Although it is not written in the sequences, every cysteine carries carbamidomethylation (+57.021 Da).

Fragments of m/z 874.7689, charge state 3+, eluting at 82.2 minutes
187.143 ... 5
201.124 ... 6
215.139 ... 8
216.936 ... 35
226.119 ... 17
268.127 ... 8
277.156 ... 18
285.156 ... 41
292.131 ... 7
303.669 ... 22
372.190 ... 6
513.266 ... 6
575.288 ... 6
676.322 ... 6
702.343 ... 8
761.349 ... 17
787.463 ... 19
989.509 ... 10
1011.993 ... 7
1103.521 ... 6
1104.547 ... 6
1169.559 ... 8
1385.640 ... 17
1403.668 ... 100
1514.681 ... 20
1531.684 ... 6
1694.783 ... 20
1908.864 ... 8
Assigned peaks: 187.143 -> IT-28 internal, 201.124 -> LS internal, 215.139 -> IT internal, 226.119 -> QP internal, 268.127 -> b3-17, 277.156 -> LY internal, 285.156 -> b3, 292.131 -> YQ internal, 372.190 -> b4, 702.343 -> y12(2+), 787.463 -> y6, 989.509 -> y8, 1104.547 -> y9, 1169.559 -> y21(2+), 1385.640 -> y12-18, 1403.668 -> y12, 1514.681 -> y13-17, 1694.783 -> y14
Possible identities:
#1 NGLSGTAITLYQPSDDSDIRELEK | highly likely
Mods: none | Formula: C111H180N30O43 | Explained intensity: 73% | Organism: Streptococcus mutans

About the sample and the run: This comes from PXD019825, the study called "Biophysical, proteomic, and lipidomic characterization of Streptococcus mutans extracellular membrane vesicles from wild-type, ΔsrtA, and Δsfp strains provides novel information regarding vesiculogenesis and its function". Taxon: Streptococcus mutans serotype C. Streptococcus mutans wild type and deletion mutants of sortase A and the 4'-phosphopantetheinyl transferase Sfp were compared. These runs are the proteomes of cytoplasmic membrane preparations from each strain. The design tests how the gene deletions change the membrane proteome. The sample: material: cytoplasmic membrane; medium: Terleckyj defined medium; genotype: wild type. For digestion, trypsin was used. Instrument for these spectra: Q Exactive HF.